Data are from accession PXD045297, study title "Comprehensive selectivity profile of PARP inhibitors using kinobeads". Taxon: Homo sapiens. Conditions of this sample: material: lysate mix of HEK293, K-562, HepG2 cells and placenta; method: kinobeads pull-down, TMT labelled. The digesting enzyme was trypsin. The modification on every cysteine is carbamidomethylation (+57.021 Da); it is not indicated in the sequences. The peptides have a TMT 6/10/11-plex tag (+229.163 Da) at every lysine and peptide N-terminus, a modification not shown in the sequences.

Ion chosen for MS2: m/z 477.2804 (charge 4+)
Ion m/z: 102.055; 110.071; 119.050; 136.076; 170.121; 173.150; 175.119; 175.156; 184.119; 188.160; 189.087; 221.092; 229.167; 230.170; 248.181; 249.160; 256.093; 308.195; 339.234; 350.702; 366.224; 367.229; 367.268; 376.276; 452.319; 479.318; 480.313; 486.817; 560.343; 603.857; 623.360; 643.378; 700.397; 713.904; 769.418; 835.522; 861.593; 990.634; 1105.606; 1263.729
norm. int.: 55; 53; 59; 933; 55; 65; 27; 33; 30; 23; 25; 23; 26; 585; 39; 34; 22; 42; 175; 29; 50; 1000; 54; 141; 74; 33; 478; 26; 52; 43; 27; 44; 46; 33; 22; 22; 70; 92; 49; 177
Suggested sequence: HLYGSEEQKK
Match confidence: 0.99
Molecular formula: C77[13C]12H143N18[15N]3O24
Calculated monoisotopic mass: 1905.0928 Da
Precursor mass error: -0.2 ppm
Explained intensity: 88%
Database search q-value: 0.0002
From protein: Acyl-CoA dehydrogenase family member 11 (ACAD11, Q709F0)
Termini: one end was not made by the enzyme
What each peak is: y1+ = 376.276, y2++ = 367.268, y3+ = 861.593, y4+ = 990.634, y5++ = 560.343, y6++ = 603.857, y7+ = 1263.729, y8++ = 713.904, b1+ = 367.229, b1++ = 184.119, b2+ = 480.313, b3+ = 643.378, b4+ = 700.397, b4++ = 350.702, y4-H2O++ = 486.817, y7-H2O++ = 623.360, b5-H2O+ = 769.418, a1+ = 339.234, a2+ = 452.319, int(YG) = 221.092, E immonium = 102.055, H immonium = 110.071, Y immonium = 136.076, whole tag = 230.170